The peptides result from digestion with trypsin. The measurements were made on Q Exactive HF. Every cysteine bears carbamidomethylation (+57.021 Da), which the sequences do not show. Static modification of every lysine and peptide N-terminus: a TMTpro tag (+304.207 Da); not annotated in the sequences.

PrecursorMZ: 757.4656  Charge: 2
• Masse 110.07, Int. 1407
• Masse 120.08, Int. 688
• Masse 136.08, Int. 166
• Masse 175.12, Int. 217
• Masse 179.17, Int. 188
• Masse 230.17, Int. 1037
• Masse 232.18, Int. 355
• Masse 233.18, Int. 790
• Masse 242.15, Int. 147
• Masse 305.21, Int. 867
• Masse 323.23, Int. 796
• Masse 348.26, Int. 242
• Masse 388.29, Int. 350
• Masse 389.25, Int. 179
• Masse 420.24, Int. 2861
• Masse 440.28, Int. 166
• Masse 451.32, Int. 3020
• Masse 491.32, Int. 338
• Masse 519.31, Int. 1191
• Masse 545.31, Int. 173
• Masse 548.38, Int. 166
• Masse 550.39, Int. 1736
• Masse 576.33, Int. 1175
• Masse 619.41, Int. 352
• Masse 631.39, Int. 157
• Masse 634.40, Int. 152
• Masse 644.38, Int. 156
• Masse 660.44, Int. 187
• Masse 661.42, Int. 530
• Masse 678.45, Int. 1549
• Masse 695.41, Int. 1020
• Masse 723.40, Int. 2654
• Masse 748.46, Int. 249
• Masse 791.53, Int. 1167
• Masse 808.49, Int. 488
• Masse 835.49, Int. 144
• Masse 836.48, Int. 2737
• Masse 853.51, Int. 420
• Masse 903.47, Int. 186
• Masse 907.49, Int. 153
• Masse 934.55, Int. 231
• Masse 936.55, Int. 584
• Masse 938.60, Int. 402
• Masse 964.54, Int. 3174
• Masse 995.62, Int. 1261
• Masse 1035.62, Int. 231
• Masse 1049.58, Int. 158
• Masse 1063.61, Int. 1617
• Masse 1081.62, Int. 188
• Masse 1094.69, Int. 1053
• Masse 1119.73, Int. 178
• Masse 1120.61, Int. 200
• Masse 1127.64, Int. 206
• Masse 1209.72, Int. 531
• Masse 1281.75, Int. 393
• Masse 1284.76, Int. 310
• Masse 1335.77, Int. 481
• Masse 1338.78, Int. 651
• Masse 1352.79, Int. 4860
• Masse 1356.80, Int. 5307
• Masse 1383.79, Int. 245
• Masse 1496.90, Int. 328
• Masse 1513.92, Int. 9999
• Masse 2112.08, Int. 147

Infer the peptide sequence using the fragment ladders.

Precursor m/z = 757.4656, charge = 2+, neutral mass = 1512.917 Da.

y ladder, starting at 19.018 for water plus a proton, read from the C-terminus:
y1 451.32: +432.30 = K(+304.21)
y2 550.39: +99.07 = V
y3 678.45: +128.06 = Q
y4 791.53: +113.08 = L/I
y5 938.60: +147.07 = F
y6 995.62: +57.02 = G
y7 1094.69: +99.07 = V
Delta mass, final y ion to intact peptide (MH+): 419.23 = D with the terminal +304.21

We read the b series from the N-terminus, starting from a proton (1.007):
b1 420.24: +419.23 = D with the terminal +304.21
b2 519.31: +99.07 = V
b3 576.33: +57.02 = G
b4 723.40: +147.07 = F
b5 836.48: +113.08 = L/I
b6 964.54: +128.06 = Q
b7 1063.61: +99.07 = V
From the last b ion to the whole peptide (MH+ - H2O): 432.30 = K(+304.21)

Assigned peptide DVGFLQVK, theoretical mass 1512.916 Da. These steps cannot tell L from I.

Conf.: firm, 99%
Fragment assignments:
120.08  immonium F
242.15  internal LQ
305.21  tag ion
420.24  b1
451.32  y1
491.32  a2
519.31  b2
550.39  y2
576.33  b3
660.44  y3-H2O
661.42  y3-NH3
678.45  y3
695.41  a4
723.40  b4
748.46  precursor-H2O(2+)
791.53  y4
808.49  a5
836.48  b5
936.55  a6
938.60  y5
964.54  b6
995.62  y6
1035.62  a7
1063.61  b7
1094.69  y7
1513.92  precursor